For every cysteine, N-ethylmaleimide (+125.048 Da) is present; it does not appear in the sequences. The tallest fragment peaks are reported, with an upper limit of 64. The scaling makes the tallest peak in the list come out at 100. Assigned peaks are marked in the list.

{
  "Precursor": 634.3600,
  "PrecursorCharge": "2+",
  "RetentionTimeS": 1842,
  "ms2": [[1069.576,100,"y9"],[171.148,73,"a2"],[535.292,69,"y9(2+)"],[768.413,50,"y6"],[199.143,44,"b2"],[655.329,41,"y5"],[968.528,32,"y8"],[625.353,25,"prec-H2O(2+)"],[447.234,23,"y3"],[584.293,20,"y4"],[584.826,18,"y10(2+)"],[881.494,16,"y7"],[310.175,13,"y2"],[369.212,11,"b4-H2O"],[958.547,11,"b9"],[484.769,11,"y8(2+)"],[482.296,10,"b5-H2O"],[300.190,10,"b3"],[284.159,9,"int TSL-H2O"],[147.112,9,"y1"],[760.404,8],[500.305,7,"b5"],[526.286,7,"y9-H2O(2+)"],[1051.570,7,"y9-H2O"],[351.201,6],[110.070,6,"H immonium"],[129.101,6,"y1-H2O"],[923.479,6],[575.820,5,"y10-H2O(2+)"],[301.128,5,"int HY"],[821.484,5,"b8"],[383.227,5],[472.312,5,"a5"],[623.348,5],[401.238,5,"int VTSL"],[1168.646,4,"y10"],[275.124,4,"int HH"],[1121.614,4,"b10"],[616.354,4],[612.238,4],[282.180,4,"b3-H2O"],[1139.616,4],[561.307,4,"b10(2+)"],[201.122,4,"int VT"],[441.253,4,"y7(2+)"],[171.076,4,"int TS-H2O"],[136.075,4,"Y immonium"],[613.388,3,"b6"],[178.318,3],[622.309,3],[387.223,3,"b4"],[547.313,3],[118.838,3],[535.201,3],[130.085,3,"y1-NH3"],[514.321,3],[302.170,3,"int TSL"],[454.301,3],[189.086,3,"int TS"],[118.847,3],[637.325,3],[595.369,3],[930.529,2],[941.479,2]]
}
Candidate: VVTSLIAHHYK
Posterior probability: 99%
PTMs: none; Calculated monoisotopic mass: 1266.7085 Da; Precursor error: -2.4 ppm; Explained intensity: 90%; Bond coverage: 10 of 10; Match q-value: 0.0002; Stretches of unproven order: none

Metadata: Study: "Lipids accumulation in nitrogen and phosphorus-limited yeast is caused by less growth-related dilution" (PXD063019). The study covers Yarrowia lipolytica and Rhodotorula toruloides. The sample: strain: IFO0880; material: cells; method: label-free data-dependent acquisition, Orbitrap Fusion Lumos. Digestion of the proteins employed trypsin. Peptides were fragmented with HCD.